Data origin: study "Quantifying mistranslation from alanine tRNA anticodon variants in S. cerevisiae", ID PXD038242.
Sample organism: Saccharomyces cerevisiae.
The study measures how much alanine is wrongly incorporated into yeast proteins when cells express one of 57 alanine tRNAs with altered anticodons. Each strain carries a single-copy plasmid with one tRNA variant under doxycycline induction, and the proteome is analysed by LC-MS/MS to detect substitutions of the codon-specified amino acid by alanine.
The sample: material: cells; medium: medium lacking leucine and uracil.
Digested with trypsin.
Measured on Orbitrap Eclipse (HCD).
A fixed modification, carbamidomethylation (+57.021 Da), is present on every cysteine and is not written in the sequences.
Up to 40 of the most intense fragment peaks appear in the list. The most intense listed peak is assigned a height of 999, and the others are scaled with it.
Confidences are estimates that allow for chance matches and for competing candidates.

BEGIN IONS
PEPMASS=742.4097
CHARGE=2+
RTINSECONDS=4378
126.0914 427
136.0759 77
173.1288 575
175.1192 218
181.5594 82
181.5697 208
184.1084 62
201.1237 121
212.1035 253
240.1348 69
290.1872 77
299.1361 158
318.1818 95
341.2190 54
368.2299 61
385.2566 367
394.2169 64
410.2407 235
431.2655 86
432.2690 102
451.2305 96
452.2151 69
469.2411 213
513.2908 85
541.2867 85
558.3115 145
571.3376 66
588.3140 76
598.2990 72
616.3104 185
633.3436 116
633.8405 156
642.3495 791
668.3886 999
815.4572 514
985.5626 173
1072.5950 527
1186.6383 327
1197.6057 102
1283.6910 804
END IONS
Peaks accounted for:
175.1192	y1 +R
385.2566	y3 +PI
571.3376	y4 +W
668.3886	y5 +P
815.4572	y6 +F
985.5626	y7 +K(+42.01)
1072.5950	y8 +S
1186.6383	y9 +N
1283.6910	y10 +P
642.3495	y10(2+)
201.1237	b2 +TV
368.2299	y3-17
633.3436	y10-18(2+)
633.8405	y10-17(2+)
173.1288	a2
184.1084	PN-28 internal
212.1035	PN internal
290.1872	K(+42.01)F-28 internal
299.1361	PNS internal
318.1818	K(+42.01)F internal
469.2411	PNSK(+42.01) internal
616.3104	PNSK(+42.01)F internal
126.0914	Imm-K(ac)-17
Proposed peptide: TVPNSK(+42.01)FPWPIR
P(correct): 99%
Molecular formula: C71H106N18O17; Calculated monoisotopic mass: 1482.7983 Da; Matched intensity: 81%; Backbone bonds with an ion: 9 of 11; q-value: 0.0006; Taxon: Saccharomyces cerevisiae